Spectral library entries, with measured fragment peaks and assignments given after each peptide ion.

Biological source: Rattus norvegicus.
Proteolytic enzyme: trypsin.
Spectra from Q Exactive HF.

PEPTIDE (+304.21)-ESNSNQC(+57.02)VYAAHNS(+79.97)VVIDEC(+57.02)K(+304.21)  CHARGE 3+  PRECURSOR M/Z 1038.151
110.071 (0.65) "H immonium"
112.050 (0.55)
136.062 (0.53)
136.076 (0.22) "Y immonium"
138.055 (0.85)
152.057 (0.93)
168.066 (0.27)
175.119 (0.22)
186.076 (0.22)
204.087 (0.67)
230.170 (0.22)
252.108 (0.21) "HN internal"
274.092 (0.20)
434.258 (0.22) "b1"
451.320 (0.27) "y1"
482.736 (0.23)
566.780 (0.23)
611.350 (0.39) "y2"
740.394 (0.26) "y3"
819.384 (0.25) "b5-NH3"
833.383 (0.22) "b12 2+"
836.408 (0.19) "b5"
855.418 (0.63) "y4"
890.405 (0.36) "b13 2+"
924.915 (0.72) "b14-H3PO4 2+"
964.464 (0.35) "b6"
968.506 (0.61) "y5"
974.451 (0.25) "b15-H3PO4 2+"
988.953 (0.30)
1011.495 (0.19)
1067.570 (0.35) "y6"
1124.497 (0.26) "b7"
1166.640 (0.23) "y7"
1223.564 (0.36) "b8"
1386.627 (0.26) "b9"
1429.167 (0.30)
1457.665 (0.51) "b10"
1528.699 (0.22) "b11"
2996.443 (0.64)
3013.463 (1.00)
Conf.: confident